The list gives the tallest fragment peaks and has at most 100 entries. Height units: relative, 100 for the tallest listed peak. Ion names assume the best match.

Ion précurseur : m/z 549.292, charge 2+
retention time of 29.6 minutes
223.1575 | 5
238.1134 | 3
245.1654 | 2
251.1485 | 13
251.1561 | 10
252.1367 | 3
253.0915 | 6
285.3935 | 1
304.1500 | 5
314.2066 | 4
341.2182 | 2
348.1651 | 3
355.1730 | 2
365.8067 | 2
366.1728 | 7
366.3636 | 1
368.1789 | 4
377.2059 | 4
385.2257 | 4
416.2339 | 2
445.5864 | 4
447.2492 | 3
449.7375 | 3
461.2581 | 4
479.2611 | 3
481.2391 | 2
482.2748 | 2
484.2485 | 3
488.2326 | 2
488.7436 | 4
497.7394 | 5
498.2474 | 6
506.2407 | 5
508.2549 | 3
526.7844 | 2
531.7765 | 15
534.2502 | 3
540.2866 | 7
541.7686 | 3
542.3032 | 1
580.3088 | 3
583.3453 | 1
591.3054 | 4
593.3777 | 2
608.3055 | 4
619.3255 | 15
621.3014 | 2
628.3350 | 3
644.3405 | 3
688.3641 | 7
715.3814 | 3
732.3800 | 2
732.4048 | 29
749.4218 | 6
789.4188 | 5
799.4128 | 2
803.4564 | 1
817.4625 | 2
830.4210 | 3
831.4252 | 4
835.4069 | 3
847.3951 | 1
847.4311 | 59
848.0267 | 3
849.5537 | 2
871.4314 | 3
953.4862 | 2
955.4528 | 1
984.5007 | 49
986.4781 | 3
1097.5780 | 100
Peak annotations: [(1097.5780, "parent"), (847.4311, "y7"), (984.5007, "y8"), (732.4048, "y6"), (619.3255, "y5"), (251.1485, "b2"), (366.1728, "b3"), (540.2866, "parent-H2O 2+"), (253.0915, "int(HD)"), (223.1575, "a2"), (506.2407, "y4"), (461.2581, "b4-H2O"), (830.4210, "y7-NH3"), (348.1651, "b3-H2O"), (479.2611, "b4"), (715.3814, "y6-NH3"), (488.2326, "y4-H2O")]
Match: LHDLIEMAR (prob. 99%)
Modified residues: none
Elemental formula: C47H80N14O14S
Intensity explained: 64%
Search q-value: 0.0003
Protein: Arginine--tRNA ligase (argS, B8H4W0)
Protein positions: 413-421
Species: Caulobacter vibrioides
Order not shown by the fragments: E6-R9

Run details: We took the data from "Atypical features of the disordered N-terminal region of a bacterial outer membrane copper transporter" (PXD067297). Material from Caulobacter vibrioides NA1000 was analysed. Experimental condition: strain: NA1000; medium: PYE. The protein sample was treated with trypsin for digestion. The instrument used was timsTOF Pro.